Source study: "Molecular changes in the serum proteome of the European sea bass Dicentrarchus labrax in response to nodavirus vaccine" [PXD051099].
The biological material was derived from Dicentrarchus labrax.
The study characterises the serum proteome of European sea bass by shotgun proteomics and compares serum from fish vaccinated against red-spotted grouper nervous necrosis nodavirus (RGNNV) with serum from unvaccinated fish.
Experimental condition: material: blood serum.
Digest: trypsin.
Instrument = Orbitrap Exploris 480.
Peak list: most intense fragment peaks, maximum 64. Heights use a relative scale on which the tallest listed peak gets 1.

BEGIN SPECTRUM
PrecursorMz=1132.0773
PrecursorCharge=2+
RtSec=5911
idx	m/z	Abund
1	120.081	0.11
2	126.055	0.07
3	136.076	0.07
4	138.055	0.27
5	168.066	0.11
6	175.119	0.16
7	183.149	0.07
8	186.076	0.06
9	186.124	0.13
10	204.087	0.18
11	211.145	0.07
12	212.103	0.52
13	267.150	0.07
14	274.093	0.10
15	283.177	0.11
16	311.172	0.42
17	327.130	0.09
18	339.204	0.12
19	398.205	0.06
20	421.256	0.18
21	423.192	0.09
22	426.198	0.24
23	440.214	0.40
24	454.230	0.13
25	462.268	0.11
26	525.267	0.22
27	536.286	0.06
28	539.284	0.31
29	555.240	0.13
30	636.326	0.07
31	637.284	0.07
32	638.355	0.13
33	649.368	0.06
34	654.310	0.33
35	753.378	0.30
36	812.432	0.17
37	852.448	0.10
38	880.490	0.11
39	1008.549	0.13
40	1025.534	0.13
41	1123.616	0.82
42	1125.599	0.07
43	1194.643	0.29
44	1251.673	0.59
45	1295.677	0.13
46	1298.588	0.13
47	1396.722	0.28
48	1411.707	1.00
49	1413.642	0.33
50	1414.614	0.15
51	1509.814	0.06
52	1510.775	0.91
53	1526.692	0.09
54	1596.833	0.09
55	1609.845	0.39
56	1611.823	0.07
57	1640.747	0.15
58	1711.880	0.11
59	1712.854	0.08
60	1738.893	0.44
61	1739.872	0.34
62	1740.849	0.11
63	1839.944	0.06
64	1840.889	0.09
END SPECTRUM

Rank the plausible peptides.
1. VDPNVEVVC[Carbamidomethyl]GAPTIYLDFVR (almost certain)

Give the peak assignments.
y12 = 1411.707, y13 = 1510.775, y9 = 1123.616, y11 = 1251.673, internal-PN = 212.103, y15 = 1738.893, internal-PNV = 311.172, internal-PNVE = 440.214, y14 = 1609.845, b6 = 654.310, internal-PNVEV = 539.284, b7 = 753.378, y10 = 1194.643, b4 = 426.198, b5 = 525.267, y3 = 421.256, y6 = 812.432, y1 = 175.119, y8-H2O = 1008.549, internal-PNVEVV = 638.355, Imm-F = 120.081, b8 = 852.448, internal-DPN = 327.130, Imm-Y = 136.076, b6-NH3 = 637.284, y4 = 536.286, y5 = 649.368, a4 = 398.205

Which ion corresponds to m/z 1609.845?
Peak at m/z 1609.845, assigned y14: the last 14 residues (VVCGAPTIYLDFVR), charge 1+.

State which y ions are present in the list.
y1, y3, y4, y5, y6, y9, y10, y11, y12, y13, y14 and y15.